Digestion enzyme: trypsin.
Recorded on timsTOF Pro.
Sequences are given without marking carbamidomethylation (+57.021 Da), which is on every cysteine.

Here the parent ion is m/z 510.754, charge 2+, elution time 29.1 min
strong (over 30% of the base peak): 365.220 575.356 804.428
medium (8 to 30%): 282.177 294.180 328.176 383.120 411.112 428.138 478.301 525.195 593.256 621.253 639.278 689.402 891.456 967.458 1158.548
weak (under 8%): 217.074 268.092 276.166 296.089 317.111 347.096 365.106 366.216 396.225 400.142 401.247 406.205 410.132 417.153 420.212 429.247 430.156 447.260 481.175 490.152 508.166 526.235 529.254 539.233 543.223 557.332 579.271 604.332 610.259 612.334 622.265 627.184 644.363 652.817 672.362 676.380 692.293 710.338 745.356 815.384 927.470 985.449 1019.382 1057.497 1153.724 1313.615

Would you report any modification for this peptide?
No.

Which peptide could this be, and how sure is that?
ESDNPLAFK
Est. probability: 99%
Competing matches: none in contention

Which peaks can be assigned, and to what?
294.18 → y2
317.11 → SDN internal
365.22 → y3
396.23 → NPLA internal
428.14 → b4-H2O
429.25 → PLAF internal
478.30 → y4
525.20 → b5-H2O
575.36 → y5
672.36 → y6-NH3
689.40 → y6
804.43 → y7
891.46 → y8

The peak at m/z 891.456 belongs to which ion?
The signal at m/z 891.456 is annotated y8: the last 8 residues (SDNPLAFK), charge 1+.

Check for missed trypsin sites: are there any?
No missed sites.

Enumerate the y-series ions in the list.
y2, y3, y4, y5, y6, y7 and y8.

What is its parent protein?
Xylose isomerase (xylA, A0A1J7CRB4), residues 22 to 30.